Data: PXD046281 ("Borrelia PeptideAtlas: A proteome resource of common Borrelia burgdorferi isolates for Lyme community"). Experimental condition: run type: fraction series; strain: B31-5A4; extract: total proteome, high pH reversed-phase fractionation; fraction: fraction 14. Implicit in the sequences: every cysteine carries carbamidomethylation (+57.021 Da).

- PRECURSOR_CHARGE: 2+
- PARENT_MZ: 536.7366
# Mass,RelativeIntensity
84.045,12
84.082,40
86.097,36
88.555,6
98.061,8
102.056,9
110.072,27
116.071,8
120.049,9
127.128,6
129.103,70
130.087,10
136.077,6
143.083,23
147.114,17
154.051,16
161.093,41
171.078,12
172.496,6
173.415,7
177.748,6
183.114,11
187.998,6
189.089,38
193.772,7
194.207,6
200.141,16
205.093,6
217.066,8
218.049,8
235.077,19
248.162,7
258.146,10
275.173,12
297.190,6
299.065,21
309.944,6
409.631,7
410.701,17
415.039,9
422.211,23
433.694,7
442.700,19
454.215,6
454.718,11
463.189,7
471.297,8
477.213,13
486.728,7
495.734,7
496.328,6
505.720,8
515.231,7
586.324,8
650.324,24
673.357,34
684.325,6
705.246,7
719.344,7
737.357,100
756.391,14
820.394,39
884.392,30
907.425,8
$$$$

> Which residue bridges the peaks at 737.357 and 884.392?
The observed gap, 147.035, agrees with the residue mass of methionine (M) with oxidation, 147.035.

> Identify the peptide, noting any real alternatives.
#1 TSM(+15.99)SDLM(+15.99)QK - almost certain

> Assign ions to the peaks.
- 84.045: imm Q-NH3
- 84.082: imm K-NH3
- 86.097: imm L/I
- 129.103: y_1-H2O
- 130.087: y_1-NH3
- 147.114: y_1
- 161.093: a_2
- 171.078: b_2-H2O
- 189.089: b_2
- 258.146: y_2-NH3
- 275.173: y_2
- 410.701: y_7-CH4SO++
- 422.211: y_3
- 433.694: y_7-H2O++
- 442.700: y_7++
- 463.189: M(+15.99)SDL internal
- 471.297: y_4-CH4SO
- 477.213: y_8-H2O++
- 586.324: y_5-CH4SO
- 650.324: y_5
- 673.357: y_6-CH4SO
- 719.344: y_6-H2O
- 737.357: y_6
- 820.394: y_7-CH4SO
- 884.392: y_7
- 907.425: y_8-CH4SO

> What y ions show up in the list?
y1, y2, y3, y5, y6 and y7.

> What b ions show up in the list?
b2.

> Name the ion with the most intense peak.
m/z 737.357 is assigned as y_6, that is, the last 6 residues (SDLMQK), charge 1+.